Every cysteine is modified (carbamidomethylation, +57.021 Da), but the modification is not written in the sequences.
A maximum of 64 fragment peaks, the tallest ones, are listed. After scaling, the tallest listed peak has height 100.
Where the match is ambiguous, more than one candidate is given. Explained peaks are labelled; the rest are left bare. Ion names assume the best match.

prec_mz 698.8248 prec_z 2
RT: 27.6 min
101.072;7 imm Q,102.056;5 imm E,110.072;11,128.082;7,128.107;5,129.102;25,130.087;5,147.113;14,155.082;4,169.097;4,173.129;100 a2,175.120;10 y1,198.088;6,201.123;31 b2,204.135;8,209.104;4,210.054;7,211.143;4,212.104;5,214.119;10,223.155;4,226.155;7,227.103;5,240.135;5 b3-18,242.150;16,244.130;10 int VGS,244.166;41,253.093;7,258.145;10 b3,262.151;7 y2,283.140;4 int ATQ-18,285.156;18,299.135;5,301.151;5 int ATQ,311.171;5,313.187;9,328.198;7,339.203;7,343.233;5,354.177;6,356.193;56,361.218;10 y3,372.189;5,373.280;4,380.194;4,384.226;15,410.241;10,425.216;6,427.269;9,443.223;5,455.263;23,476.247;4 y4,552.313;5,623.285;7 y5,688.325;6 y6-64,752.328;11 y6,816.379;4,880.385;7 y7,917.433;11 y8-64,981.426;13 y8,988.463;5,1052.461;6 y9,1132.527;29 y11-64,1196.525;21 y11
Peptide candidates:
1) TVGSATQEM[Oxidation]DVSR 99%
Modified residues: oxidation on M9; Molecular formula: C54H93N17O24S; Theoretical neutral mass: 1395.6300 Da; Mass error: +3.6 ppm; Intensity explained: 44%; Bonds covered: 11 of 12; Protein's organism: Caenorhabditis elegans; Neutral mass: 1395.635 Da

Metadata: Species listed for the study: Caenorhabditis elegans and Homo sapiens. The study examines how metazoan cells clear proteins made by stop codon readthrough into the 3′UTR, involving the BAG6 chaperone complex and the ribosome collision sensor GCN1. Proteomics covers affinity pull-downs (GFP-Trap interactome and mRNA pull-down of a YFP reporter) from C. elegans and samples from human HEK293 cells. Enzymatic digestion was performed using trypsin. Instrument: Q Exactive HF; fragmentation: HCD.